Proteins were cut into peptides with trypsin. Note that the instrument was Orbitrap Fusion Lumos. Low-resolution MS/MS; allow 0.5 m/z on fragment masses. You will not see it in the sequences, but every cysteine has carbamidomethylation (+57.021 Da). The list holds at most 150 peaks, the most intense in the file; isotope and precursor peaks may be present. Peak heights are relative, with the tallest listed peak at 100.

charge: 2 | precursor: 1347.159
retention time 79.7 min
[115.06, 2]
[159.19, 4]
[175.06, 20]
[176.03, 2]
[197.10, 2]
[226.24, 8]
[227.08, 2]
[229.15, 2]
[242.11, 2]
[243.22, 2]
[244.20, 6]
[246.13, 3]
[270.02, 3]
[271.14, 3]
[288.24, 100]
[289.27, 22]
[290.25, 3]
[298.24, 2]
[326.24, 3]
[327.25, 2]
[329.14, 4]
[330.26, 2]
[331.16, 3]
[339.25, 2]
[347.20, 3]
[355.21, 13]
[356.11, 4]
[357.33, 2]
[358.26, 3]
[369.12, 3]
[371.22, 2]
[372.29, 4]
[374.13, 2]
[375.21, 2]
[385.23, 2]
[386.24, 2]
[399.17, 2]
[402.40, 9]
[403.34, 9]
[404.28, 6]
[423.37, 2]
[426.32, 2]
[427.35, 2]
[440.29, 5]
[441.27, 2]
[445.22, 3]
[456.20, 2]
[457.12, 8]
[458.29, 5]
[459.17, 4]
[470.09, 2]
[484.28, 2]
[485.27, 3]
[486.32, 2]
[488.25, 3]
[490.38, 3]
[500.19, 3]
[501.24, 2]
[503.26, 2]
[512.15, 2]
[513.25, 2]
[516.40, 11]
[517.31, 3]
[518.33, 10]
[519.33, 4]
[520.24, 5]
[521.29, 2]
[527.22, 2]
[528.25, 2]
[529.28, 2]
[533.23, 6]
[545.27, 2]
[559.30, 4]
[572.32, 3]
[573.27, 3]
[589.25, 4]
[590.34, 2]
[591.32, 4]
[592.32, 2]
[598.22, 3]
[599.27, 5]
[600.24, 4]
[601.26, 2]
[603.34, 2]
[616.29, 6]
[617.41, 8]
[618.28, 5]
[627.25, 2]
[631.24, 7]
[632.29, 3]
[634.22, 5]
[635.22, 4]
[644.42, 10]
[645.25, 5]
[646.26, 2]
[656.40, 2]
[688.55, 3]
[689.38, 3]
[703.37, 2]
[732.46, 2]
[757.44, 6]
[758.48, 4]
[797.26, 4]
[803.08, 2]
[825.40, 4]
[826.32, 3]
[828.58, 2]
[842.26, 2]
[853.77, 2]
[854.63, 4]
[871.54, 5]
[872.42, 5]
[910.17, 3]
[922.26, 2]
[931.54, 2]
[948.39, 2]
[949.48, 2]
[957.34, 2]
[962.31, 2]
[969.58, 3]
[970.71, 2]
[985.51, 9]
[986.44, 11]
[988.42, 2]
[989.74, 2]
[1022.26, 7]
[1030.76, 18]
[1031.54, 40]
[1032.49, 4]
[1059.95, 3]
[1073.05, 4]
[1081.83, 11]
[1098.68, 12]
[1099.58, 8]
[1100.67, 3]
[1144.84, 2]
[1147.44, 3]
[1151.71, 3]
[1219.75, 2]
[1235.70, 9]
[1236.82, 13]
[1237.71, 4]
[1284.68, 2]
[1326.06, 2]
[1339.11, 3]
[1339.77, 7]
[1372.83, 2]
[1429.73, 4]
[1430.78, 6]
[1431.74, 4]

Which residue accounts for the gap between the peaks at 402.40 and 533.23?
A gap of 130.83 fits methionine (M), residue mass 131.04.

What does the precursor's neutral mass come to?
In daltons, 2692.303, from (m/z − 1.00728) × 2.

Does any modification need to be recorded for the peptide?
The answer is no.

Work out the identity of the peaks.
| m/z | ion |
|---|---|
| 175.06 | y1 |
| 516.40 | y4 |
| 644.42 | y5 |
| 757.44 | y6 |
| 871.54 | y7 |
| 985.51 | y8 |
| 1098.68 | y9 |
| 1235.70 | y10 |
| 1372.83 | y11 |
| 1429.73 | y12 |
| 1030.76 | y17 2+ |
| 159.19 | b2 |
| 402.40 | b4 |
| 533.23 | b5 |
| 634.22 | b6 |
| 988.42 | b9 |
| 616.29 | b6-H2O |
| 617.41 | b6-NH3 |
| 374.13 | a4 |
| 288.24 | y2 or b3 |
| 517.31 | y4 M+1 |
| 645.25 | y5 M+1 |
| 758.48 | y6 M+1 |
| 1099.58 | y9 M+1 |

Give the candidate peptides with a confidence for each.
ASENMTPQEYIGHHLNNLQLDLR
P(correct): 99%

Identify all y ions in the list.
y1, y4, y5, y6, y7, y8, y9, y10, y11, y12 and y17.